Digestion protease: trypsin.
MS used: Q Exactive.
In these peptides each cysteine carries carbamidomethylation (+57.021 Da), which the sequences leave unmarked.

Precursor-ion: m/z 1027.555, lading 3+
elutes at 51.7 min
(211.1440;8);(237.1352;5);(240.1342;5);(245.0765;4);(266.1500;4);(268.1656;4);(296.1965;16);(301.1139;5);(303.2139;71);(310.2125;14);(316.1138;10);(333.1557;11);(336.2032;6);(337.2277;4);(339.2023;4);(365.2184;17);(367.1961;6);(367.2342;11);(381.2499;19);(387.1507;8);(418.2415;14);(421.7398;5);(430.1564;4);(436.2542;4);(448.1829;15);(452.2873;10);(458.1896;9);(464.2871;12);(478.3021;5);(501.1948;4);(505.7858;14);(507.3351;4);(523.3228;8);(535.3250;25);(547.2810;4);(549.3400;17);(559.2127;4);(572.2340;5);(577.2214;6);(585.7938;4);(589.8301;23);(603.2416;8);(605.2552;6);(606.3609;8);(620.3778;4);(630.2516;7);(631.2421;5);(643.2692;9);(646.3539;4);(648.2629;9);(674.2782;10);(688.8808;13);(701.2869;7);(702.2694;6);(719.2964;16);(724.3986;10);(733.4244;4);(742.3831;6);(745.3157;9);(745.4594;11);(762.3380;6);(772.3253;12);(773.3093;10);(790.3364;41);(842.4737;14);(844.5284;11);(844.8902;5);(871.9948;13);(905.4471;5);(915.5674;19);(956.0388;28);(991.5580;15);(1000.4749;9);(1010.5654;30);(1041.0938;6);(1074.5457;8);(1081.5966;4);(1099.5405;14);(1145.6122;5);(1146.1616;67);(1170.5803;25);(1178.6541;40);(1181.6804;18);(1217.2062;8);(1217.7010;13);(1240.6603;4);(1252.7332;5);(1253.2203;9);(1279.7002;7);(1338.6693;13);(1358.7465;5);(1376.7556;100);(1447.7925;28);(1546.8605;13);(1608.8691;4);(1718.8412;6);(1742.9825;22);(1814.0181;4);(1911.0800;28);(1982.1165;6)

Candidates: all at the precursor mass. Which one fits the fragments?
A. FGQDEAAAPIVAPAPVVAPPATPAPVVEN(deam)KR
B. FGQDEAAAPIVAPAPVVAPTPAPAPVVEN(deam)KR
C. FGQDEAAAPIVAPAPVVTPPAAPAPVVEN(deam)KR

B (FGQDEAAAPIVAPAPVVAPTPAPAPVVEN(deam)KR). Per candidate, the matched b and y ions number 36 for A, 38 for B and 34 for C.

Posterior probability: 0.99
Marked peaks:
mz,ion
211.1440,PI internal
240.1342,AAP internal
245.0765,DE internal
266.1500,PAP internal
268.1656,VAP internal
296.1965,PVV internal
301.1139,GQD internal
303.2139,y2
310.2125,PIV internal
316.1138,DEA internal
333.1557,b3
339.2023,VAPA internal
365.2184,PAPV internal
367.1961,APTP internal
367.2342,APVV internal
381.2499,APIV internal
387.1507,DEAA internal
418.2415,y3
421.7398,y7++
430.1564,GQDE internal
448.1829,b4
464.2871,PAPVV internal
478.3021,PIVAP internal
505.7858,y9++
535.3250,PAPVVA internal
547.2810,y4
549.3400,PIVAPA internal
559.2127,b5-H2O
577.2214,b5
589.8301,y11++
630.2516,b6-H2O
631.2421,b6-NH3
646.3539,y5
648.2629,b6
688.8808,y13++
701.2869,b7-H2O
702.2694,b7-NH3
719.2964,b7
724.3986,y14++
762.3380,a8
772.3253,b8-H2O
773.3093,b8-NH3
790.3364,b8
842.4737,y7
871.9948,y17++
956.0388,y19++
991.5580,y20++
1000.4749,b10
1010.5654,y9
1041.0938,y21++
1081.5966,y10
1099.5405,b11
1146.1616,y23++
1170.5803,b12
1178.6541,y11
1181.6804,y24++
1217.2062,y25++
1217.7010,y25++ isotope
1279.7002,y12
1338.6693,b14
1358.7465,y13-H2O
1376.7556,y13
1447.7925,y14
1546.8605,y15
1742.9825,y17
1814.0181,y18
1911.0800,y19
1982.1165,y20